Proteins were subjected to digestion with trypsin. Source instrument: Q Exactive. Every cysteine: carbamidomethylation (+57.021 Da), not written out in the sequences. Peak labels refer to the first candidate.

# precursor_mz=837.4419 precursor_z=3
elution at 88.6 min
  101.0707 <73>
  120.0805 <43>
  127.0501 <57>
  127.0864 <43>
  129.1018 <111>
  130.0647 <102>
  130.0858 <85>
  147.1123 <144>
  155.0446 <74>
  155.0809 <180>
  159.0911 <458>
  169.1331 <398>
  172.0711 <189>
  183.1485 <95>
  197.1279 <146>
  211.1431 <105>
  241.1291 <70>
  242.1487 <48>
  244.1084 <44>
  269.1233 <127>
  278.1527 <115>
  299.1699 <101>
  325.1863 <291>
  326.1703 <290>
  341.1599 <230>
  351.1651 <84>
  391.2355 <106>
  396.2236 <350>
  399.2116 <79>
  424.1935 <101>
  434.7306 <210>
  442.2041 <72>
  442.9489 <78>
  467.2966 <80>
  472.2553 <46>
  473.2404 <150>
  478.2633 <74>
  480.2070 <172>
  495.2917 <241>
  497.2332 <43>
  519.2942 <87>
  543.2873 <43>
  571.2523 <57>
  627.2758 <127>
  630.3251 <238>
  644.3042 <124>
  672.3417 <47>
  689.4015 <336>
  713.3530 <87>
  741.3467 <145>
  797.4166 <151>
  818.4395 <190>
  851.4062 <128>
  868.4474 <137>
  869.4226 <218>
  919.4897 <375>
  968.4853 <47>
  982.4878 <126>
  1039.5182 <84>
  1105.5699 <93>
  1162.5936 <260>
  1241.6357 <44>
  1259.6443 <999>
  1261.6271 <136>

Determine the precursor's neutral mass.
The expression (m/z − 1.00728) × 3 evaluates to 2509.304 Da.

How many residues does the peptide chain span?
Number of residues: 23.

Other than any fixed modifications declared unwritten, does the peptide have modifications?
No reportable modification.

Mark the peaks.
Imm-Q at 101.0707; Imm-F at 120.0805; internal PG-CO at 127.0864; y1-H2O at 129.1018; y1-NH3 at 130.0858; y1 at 147.1123; b2-NH3 at 155.0446; internal PG at 155.0809; Imm-W at 159.0911; internal PV-CO at 169.1331; b2 at 172.0711; internal PL-CO at 183.1485; internal PV at 197.1279; internal PL at 211.1431; a3 at 241.1291; internal LQ at 242.1487; internal GW at 244.1084; b3 at 269.1233; y2 at 278.1527; internal LNA at 299.1699; internal PLN at 325.1863; internal PVE at 326.1703; internal PGW at 341.1599; b4-NH3 at 351.1651; y3 at 391.2355; internal PLNA at 396.2236; internal PGWT at 442.2041; internal FPLN at 472.2553; internal PVEF at 473.2404; b5-NH3 at 480.2070; internal PLNAV at 495.2917; b5 at 497.2332; y4 at 519.2942; internal PGWTE at 571.2523; b6-NH3 at 627.2758; y11++ at 630.3251; b6 at 644.3042; y6 at 689.4015; b7 at 741.3467; y7 at 818.4395; y8 at 919.4897; b9 at 968.4853; b10 at 1039.5182; y9 at 1105.5699; y10 at 1162.5936; y11-H2O at 1241.6357; y11 at 1259.6443

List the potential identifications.
* GNPVEFPLNAVIPGWTEGLQLMK, probability 99%

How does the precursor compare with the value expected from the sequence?
With a calculated m/z of 837.4419, the error comes to 0.0 ppm.

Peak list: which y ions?
y1, y2, y3, y4, y6, y7, y8, y9, y10 and y11.